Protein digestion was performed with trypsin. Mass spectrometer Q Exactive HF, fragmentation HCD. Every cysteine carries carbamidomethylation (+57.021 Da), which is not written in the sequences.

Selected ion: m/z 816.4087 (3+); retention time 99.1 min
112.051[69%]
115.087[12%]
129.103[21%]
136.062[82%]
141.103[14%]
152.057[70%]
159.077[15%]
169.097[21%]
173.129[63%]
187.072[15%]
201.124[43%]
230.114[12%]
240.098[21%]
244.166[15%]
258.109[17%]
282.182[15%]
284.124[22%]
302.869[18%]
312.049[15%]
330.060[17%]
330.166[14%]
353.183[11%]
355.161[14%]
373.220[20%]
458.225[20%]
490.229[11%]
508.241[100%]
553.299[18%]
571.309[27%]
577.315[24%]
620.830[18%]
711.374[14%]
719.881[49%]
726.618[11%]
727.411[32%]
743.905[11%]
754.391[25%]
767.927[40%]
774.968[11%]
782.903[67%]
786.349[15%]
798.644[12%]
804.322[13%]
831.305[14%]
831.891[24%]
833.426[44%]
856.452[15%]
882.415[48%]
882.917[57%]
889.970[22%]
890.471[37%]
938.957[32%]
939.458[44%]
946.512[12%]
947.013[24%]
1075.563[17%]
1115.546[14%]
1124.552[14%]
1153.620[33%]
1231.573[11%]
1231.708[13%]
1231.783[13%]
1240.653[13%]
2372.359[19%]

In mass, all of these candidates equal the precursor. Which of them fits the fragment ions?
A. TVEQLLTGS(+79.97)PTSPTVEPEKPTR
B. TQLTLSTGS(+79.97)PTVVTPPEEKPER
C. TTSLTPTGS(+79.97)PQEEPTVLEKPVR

Candidate A: TVEQLLTGS(+79.97)PTSPTVEPEKPTR.

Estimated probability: 0.99
Peaks accounted for:
mz,ion
159.077,TG internal
173.129,a2
201.124,b2
230.114,EQ-CO internal
240.098,EQ-H2O internal
258.109,EQ internal
330.166,b3
373.220,y3
458.225,b4
553.299,b5-H2O
571.309,b5
577.315,y10 2+
620.830,y11 2+
711.374,y13-NH3 2+
719.881,y13 2+
727.411,y6
754.391,y14-H3PO4 2+
782.903,y15-H3PO4 2+
831.891,y15 2+
833.426,y16-H3PO4 2+
856.452,y7
882.415,y16 2+
882.917,y16 2+ M+1
889.970,y17-H3PO4 2+
890.471,y17-H3PO4 2+ M+1
938.957,y17 2+
939.458,y17 2+ M+1
946.512,y18-H3PO4 2+
947.013,y18-H3PO4 2+ M+1
1115.546,y20-NH3 2+
1153.620,y10
1240.653,y11